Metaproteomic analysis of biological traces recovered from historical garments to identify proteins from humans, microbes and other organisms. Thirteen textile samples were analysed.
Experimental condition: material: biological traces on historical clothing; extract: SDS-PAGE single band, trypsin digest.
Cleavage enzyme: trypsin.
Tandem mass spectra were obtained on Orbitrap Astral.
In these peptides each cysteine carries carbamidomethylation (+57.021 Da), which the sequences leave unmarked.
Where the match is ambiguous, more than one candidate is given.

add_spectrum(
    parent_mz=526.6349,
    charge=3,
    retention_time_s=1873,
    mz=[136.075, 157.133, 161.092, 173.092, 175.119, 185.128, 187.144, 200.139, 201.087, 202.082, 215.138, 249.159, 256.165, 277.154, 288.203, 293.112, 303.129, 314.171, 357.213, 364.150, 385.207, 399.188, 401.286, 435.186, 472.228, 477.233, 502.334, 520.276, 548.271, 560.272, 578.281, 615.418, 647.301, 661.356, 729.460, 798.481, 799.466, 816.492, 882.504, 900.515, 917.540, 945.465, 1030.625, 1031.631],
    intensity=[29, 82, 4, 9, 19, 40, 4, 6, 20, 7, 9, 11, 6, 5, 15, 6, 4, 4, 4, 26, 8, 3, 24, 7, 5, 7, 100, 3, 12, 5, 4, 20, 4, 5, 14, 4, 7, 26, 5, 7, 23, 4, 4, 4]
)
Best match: AIAEYLTSNITLLR
P(correct): 0.99
Elemental formula: C71H120N18O22; Monoisotopic mass: 1576.8825 Da; Bonds covered: 12 of 13; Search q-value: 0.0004; Neutral mass: 1576.883 Da; Order not fixed by the main ion series: A1-I2
Fragment annotation: y4 at 502.33 | a2 at 157.13 | b2 at 185.13 | Imm-Y at 136.08 | internal AEY at 364.15 | y7 at 816.49 | y3 at 401.29 | y8 at 917.54 | internal AE at 201.09 | y5 at 615.42 | y1 at 175.12 | y2 at 288.20 | y6 at 729.46 | b5 at 548.27 | internal YL-CO at 249.16 | internal AE-CO at 173.09 | internal LT at 215.14 | b4 at 385.21 | internal SN at 202.08 | internal IAEY at 477.23 | y7-NH3 at 799.47 | y8-NH3 at 900.52 | b3 at 256.17 | internal EY at 293.11 | b6 at 661.36 | internal YL at 277.15 | internal TSN at 303.13 | internal LT-CO at 187.14 | a4 at 357.21 | y9 M+1 at 1031.63 | y7-H2O at 798.48 | y9 at 1030.63 | b9-H2O at 945.47 | internal IAE at 314.17 | a5 at 520.28